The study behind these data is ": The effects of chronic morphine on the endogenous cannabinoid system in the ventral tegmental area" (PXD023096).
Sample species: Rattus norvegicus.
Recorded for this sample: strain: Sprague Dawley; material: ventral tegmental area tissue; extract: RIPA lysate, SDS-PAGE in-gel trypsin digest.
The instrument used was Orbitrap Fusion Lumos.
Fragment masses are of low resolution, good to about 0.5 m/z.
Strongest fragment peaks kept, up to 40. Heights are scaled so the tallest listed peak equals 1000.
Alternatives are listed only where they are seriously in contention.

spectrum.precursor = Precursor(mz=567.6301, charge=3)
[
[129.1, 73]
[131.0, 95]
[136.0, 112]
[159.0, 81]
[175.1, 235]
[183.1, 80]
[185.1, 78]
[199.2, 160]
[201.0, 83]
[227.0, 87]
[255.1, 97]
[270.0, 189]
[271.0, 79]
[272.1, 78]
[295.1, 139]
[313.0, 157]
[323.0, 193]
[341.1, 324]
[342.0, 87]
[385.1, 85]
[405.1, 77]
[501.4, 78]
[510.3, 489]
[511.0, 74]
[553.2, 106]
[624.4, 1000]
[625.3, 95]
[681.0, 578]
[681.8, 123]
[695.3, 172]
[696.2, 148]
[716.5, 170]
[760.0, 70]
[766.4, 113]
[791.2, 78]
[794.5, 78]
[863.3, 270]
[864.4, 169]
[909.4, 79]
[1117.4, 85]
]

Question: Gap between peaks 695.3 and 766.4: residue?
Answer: Measured gap 71.1 versus residue mass 71.0: a match to alanine (A).

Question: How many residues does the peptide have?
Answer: 15 residues long.

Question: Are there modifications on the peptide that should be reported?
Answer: Yes. Modification(s): ammonia loss on the N-terminus.

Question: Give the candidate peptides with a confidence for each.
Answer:
#1 [Ammonia-loss]-QASALIDRPAPFFER - 0.99

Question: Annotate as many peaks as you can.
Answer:
175.1 y1
183.1 b2
270.0 b3
323.0 b4-H2O
341.1 b4
510.3 y8^2+
624.4 y10^2+
681.0 y11^2+
695.3 y5
716.5 y12^2+
760.0 y13^2+
766.4 y6
863.3 y7
864.4 y7 iso1

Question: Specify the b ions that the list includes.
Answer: b2, b3 and b4.

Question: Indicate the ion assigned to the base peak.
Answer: The annotation at m/z 624.4 is y10^2+, which stands for the last 10 residues (IDRPAPFFER), charge 2+.

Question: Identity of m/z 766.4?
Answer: m/z 766.4: y6, the last 6 residues (APFFER), charge 1+.

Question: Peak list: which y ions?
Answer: y1, y5, y6, y7, y8, y10, y11, y12 and y13.